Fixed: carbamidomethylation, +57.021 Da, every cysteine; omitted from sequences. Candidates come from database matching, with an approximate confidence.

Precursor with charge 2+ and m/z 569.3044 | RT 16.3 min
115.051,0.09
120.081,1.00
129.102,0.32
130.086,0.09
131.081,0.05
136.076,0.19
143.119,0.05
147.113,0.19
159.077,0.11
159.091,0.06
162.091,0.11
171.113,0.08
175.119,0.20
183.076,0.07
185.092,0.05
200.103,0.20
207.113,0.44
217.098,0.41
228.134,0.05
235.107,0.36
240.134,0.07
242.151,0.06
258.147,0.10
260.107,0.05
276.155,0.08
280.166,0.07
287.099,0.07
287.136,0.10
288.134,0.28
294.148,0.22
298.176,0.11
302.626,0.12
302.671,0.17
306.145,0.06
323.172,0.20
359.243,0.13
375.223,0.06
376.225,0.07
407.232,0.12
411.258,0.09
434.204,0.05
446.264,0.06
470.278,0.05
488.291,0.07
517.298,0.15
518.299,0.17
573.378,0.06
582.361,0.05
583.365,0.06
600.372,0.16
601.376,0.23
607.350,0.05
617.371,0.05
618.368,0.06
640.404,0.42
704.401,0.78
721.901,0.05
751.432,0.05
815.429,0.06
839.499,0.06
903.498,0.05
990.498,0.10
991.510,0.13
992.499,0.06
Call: FSAQPSLLM[Oxidation]K
P(correct): 99%
Lower-ranked matches: none
Matched intensity: 61%
Cleavages seen: 7 of 9
Protein match: Ferredoxin--nitrite reductase, chloroplastic (LOC100834109, I1IEV4)
Position in protein: 462-471
Protein's organism: Brachypodium distachyon
Observed mass: 1136.594 Da
Residues whose order the peaks leave open: F1-S2, S6-L7
Peak assignments: 120.081 = immonium F | 704.401 = y6 | 207.113 = a2 | 640.404 = y6-CH4SO | 217.098 = b2-H2O | 235.107 = b2 | 129.102 = y1-H2O | 288.134 = b3-H2O | 294.148 = y2 | 200.103 = int. AQ | 147.113 = y1 | 407.232 = y3 | 159.077 = int. SA | 298.176 = int. PSL | 287.136 = int. SAQ | 411.258 = int. PSLL | 130.086 = y1-NH3 | 280.166 = int. PSL-H2O | 306.145 = b3 | 815.429 = y7-NH3 | 839.499 = y8-CH4SO | 131.081 = int. SA-CO | 607.350 = y5 | 434.204 = b4 | 185.092 = int. PS | 903.498 = y8
Looks chimeric with: KGVTTIIGGGDSVAAVEK [z=3] - 276.155 = y2 | 375.223 = y3 | 446.264 = y4 | 517.298 = y5 | 600.372 = b6

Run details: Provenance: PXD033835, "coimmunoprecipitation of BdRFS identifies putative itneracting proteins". Organism: Brachypodium distachyon. Sample conditions: material: leaf; health: healthy; extract: co-immunoprecipitation eluate, in-gel trypsin digest. Digestion was done with trypsin. The measurements used Q Exactive HF as the mass spectrometer and HCD for fragmentation.